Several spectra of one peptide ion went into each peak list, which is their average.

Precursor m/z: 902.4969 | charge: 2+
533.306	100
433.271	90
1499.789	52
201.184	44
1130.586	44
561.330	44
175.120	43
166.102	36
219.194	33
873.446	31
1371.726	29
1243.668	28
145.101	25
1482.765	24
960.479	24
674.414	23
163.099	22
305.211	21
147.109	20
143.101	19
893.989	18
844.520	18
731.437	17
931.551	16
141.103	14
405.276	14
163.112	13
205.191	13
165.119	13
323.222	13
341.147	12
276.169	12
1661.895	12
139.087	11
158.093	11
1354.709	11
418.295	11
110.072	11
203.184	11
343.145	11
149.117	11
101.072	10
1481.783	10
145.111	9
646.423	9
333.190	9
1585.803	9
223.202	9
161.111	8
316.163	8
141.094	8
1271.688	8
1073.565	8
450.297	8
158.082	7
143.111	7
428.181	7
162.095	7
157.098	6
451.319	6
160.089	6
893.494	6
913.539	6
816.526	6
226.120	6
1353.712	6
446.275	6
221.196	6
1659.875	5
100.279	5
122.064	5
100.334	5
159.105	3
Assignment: (itraq8)-QQLGLSPQDSLGTR
Match probability: 0.99
Lower-ranked matches: n/a
Mods: an iTRAQ 8-plex tag on the N-terminus; Theoretical neutral mass: 1802.9793 Da; Bond coverage: 11 of 13; Protein: Penicillin-binding protein activator LpoB (lpoB, P0AB38); Order not shown by the fragments: P7-D9
Peak annotations:
imm. Q	101.07
y1-NH3	158.09
y1	175.12
int PQ	226.12
y2	276.17
tag ion	305.21
y3-NH3	316.16
y3	333.19
int PQD	341.15
a1	405.28
int SPQD	428.18
b1	433.27
y4	446.28
y5	533.31
b2	561.33
a3	646.42
b3	674.41
b4	731.44
a5	816.53
b5	844.52
y8	873.45
parent-H2O++	893.49
parent-NH3++	893.99
b6-H2O	913.54
b6	931.55
y9	960.48
y10	1073.57
y11	1130.59
y12	1243.67
b9	1271.69
y13-H2O	1353.71
y13-NH3	1354.71
y13	1371.73

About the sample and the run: Organism: Escherichia coli. Fragmented using HCD.